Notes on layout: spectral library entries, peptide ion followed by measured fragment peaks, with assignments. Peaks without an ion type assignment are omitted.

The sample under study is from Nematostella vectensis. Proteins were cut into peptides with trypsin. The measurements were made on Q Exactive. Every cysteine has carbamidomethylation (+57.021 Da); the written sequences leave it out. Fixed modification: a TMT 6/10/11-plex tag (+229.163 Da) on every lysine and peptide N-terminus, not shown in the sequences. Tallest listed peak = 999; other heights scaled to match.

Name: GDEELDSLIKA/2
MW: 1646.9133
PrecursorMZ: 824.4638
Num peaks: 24
102.055 166 Imm-E
230.169 999 cleaved tag
287.190 110 b1+
402.218 454 b2+
447.311 961 y2+
531.261 211 b3+
560.397 372 y3+
632.307 173 a4+
660.300 417 b4+
673.478 168 y4+
760.508 699 y5+
773.389 237 b5+
815.460 286 p-H2O++
875.535 208 y6+
888.411 998 b6+
957.429 119 b7-H2O+
975.441 324 b7+
988.620 151 y7+
1060.531 153 a8+
1070.518 116 b8-H2O+
1088.528 521 b8+
1117.661 114 y8+
1201.610 341 b9+
1246.697 135 y9+
Chance of being right: 0.99

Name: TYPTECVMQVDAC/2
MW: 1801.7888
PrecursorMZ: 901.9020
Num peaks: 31
101.071 127 Imm-Q
102.055 37 Imm-E
104.053 318 Imm-M
133.043 269 Imm-C(cam)
179.048 999 y1+
200.139 47 int(QV-CO)
215.102 70 int(VD)
228.134 34 int(QV)
230.169 251 cleaved tag
231.115 34 int(VM)
250.085 314 y2+
260.105 293 int(CV)
286.138 38 int(VDA)
331.217 167 b1+
343.160 56 int(QVD)
347.100 47 y3-H2O+
359.174 48 int(VMQ)
365.111 64 y3+
464.179 33 y4+
466.286 53 a2+
476.269 32 b2-H2O+
494.279 328 b2+
692.378 128 b4+
803.411 113 b5-H2O+
821.421 227 b5+
953.453 70 a6+
981.452 340 b6+
1052.526 102 a7+
1080.520 222 b7+
1211.561 103 b8+
1339.607 42 b9+
Chance of being right: 0.99